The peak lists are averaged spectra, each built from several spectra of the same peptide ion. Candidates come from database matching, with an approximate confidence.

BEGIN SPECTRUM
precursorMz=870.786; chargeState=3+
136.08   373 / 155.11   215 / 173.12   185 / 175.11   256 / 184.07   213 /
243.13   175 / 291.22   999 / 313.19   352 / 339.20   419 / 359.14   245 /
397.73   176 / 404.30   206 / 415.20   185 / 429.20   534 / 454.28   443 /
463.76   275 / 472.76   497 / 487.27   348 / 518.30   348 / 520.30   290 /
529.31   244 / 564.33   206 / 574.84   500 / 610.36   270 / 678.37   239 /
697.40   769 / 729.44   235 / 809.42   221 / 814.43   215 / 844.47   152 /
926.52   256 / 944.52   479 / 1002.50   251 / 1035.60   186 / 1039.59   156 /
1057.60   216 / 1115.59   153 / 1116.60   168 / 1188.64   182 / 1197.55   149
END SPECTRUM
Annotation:
291.22  y1
404.30  y2
564.33  y3
678.37  y4
809.42  y5
729.44  b5
944.52  b7
1057.60  b8
1188.64  b9
1039.59  b8-H2O
487.27  internal MLLE
Plausible peptides:
#1 [iTRAQ4plex]-IQTLENTIMLLEEEMNC[Carbamidomethyl]IK[iTRAQ4plex]	99%
Modified residues: an iTRAQ 4-plex tag on the N-terminus, carbamidomethylation on C17 and an iTRAQ 4-plex tag on K19
Formula: C106[13C]6H192N26[15N]2O36S3
Calculated monoisotopic mass: 2609.3358 Da
Share of listed intensity explained: 29%
Backbone bonds with an ion: 9 of 18

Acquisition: Sample source (organism): Plasmodium falciparum. Fragmented by HCD.